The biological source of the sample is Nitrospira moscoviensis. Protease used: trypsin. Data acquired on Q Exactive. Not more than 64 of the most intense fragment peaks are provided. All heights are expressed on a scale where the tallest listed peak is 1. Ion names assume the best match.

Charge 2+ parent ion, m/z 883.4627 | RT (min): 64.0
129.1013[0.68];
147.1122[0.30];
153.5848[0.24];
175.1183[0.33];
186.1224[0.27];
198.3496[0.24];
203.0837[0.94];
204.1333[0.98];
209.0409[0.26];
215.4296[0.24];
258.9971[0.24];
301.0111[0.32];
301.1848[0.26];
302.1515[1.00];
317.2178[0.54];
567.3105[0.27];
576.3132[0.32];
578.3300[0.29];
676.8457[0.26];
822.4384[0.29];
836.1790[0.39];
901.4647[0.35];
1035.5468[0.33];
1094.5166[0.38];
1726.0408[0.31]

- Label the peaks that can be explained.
  302.15 -> b3, 204.13 -> y2, 203.08 -> b2, 129.10 -> y1-H2O, 317.22 -> y3, 1094.52 -> b10, 901.46 -> y9, 576.31 -> y11²⁺, 147.11 -> y1, 186.12 -> y2-H2O, 567.31 -> y11-H2O²⁺

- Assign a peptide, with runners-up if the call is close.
  MAVLAEHLNDVGQALGK - 0.99

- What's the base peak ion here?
  Ion: b3. m/z: 302.1515. Corresponds to the first 3 residues (MAV), charge 1+.